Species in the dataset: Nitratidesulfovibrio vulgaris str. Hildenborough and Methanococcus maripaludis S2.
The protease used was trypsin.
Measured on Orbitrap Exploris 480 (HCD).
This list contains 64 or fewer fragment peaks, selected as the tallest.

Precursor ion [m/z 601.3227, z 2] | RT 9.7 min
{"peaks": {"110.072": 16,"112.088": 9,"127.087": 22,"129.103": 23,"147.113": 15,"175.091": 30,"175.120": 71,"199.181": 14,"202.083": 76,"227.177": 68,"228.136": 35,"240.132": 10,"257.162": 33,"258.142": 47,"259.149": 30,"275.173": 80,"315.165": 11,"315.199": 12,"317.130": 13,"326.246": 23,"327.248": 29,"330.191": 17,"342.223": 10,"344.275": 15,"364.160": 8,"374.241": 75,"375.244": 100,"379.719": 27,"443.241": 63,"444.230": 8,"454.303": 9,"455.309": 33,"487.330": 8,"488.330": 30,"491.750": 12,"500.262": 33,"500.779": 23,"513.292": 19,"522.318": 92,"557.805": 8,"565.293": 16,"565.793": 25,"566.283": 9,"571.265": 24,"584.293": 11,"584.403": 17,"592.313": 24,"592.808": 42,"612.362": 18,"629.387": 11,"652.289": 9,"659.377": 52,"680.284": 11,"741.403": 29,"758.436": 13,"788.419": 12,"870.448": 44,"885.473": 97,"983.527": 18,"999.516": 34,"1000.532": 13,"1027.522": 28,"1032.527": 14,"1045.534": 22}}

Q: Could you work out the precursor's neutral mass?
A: Mass (neutral) 1200.631 Da, computed as (m/z − 1.00728) × 2.

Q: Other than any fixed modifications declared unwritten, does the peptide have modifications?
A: No.

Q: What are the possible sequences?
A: SNIEEVQARR - secure

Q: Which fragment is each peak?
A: 175.120 y1, 629.387 y5, 315.199 y5 2+, 758.436 y6, 379.719 y6 2+, 500.779 y8 2+, 557.805 y9 2+, 202.083 b2, 315.165 b3, 1027.522 b9, 513.292 y4-NH3, 612.362 y5-NH3, 741.403 y6-NH3, 870.448 y7-NH3, 983.527 y8-NH3, 592.313 parent-H2O 2+, 592.808 parent-NH3 2+, 112.088 immonium R-NH3

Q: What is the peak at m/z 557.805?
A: m/z 557.805, ion y9 2+, the last 9 residues (NIEEVQARR), charge 2+.

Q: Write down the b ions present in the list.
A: b2, b3 and b9.